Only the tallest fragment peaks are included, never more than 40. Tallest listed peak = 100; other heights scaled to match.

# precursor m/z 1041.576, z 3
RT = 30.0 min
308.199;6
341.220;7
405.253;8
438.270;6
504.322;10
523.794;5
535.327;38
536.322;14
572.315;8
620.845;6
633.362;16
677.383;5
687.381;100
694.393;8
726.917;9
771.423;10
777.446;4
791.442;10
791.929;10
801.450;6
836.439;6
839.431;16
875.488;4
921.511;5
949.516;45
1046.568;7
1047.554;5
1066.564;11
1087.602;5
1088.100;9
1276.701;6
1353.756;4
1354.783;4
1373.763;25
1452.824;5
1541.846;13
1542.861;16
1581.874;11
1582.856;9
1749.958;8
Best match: APSPKPSGNIPPPIVEPAPPLPDGYVPPPPK
Confidence in the match: highly likely
Not ruled out: n/a
Monoisotopic mass: 3121.6852 Da; Matched intensity: 84%; From protein: SPOR domain-containing protein (C3Y92_11085, A0A4P6HKQ4); Precursor neutral mass: 3121.706 Da
Peaks accounted for:
308.199;6 (internal IPP)
341.220;7 (y3+)
405.253;8 (internal IPPP)
438.270;6 (y4+)
504.322;10 (internal PPPIV)
523.794;5 (b11++)
535.327;38 (y5+)
536.322;14 (unknown)
572.315;8 (b12++)
620.845;6 (b13++)
633.362;16 (internal PPPIVE)
677.383;5 (b14++)
687.381;100 (y13++)
694.393;8 (unknown)
726.917;9 (b15++)
771.423;10 (y15++)
777.446;4 (unknown)
791.442;10 (b16++)
791.929;10 (unknown)
801.450;6 (unknown)
836.439;6 (b9+)
839.431;16 (unknown)
875.488;4 (b18++)
921.511;5 (unknown)
949.516;45 (b10+)
1046.568;7 (b11+)
1047.554;5 (unknown)
1066.564;11 (y10+)
1087.602;5 (y21++)
1088.100;9 (y21++ isotope)
1276.701;6 (y12+)
1353.756;4 (b14+)
1354.783;4 (unknown)
1373.763;25 (y13+)
1452.824;5 (b15+)
1541.846;13 (y15+)
1542.861;16 (y15+ isotope)
1581.874;11 (b16+)
1582.856;9 (unknown)
1749.958;8 (b18+)

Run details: Recorded for this sample: material: cells; genotype: wild type; treatment: electron donor: methanol; dose: 20 mM; medium: sulfate basal medium with cobalt and vitamin B12; time: mid-exponential phase. Protease for the digest: trypsin. The instrument was Orbitrap Exploris 480, and the fragmentation method was HCD.